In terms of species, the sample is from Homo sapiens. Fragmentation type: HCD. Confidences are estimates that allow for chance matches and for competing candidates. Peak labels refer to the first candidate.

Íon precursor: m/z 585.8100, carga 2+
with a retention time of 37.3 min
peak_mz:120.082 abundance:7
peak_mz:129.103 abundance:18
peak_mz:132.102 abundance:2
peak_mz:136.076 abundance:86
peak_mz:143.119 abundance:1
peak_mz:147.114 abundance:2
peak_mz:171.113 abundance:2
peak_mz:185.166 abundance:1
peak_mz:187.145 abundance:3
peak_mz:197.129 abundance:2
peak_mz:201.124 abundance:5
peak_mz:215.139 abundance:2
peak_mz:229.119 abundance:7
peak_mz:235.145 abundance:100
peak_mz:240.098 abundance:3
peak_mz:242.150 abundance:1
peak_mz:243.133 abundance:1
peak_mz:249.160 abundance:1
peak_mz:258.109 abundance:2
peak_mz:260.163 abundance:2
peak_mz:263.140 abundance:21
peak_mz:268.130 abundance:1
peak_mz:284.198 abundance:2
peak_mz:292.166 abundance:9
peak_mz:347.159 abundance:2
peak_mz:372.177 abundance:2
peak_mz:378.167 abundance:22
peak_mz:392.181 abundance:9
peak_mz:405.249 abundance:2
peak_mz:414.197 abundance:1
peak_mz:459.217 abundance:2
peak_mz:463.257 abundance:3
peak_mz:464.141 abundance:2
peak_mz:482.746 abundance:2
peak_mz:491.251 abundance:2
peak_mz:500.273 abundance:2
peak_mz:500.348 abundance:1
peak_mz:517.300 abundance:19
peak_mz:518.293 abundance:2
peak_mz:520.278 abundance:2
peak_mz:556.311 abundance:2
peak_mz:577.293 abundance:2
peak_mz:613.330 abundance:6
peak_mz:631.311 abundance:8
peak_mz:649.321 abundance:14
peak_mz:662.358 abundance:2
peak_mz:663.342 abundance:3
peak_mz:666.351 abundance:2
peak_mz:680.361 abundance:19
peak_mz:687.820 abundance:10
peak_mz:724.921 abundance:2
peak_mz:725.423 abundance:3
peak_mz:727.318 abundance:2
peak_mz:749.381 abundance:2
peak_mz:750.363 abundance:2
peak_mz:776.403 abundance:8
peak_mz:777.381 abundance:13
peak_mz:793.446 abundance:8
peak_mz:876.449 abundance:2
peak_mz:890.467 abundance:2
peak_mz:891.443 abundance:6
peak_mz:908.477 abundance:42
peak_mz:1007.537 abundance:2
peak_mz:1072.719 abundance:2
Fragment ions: 132.102 (y1), 260.163 (y2), 517.300 (y4), 680.361 (y5), 793.446 (y6), 908.477 (y7), 1007.537 (y8), 263.140 (b2), 378.167 (b3), 491.251 (b4), 242.150 (y2-H2O), 243.133 (y2-NH3), 372.177 (y3-NH3), 500.273 (y4-NH3), 662.358 (y5-H2O), 663.342 (y5-NH3), 890.467 (y7-H2O), 891.443 (y7-NH3), 235.145 (a2), 463.257 (a4), 577.293 (p-NH3 2+), 201.124 (internal DL-CO), 229.119 (internal DL), 240.098 (internal EQ-H2O), 258.109 (internal EQ), 292.166 (internal YK), 392.181 (internal DLY), 405.249 (internal LYK), 520.278 (internal DLYK), 136.076 (imm. Y)
Candidate: YVDLYKEQL (confident, 99%)
PTMs: none
Elemental formula: C55H83N11O17
Calculated mass: 1169.5968 Da
Error: +7.3 ppm
Cleavages seen: 7 of 8
From protein: Torsin-3A (TOR3A, Q9H497)
Location: 208-216
Organism: Homo sapiens
Observed mass: 1169.605 Da
Order not fixed by the main ion series: K6-E7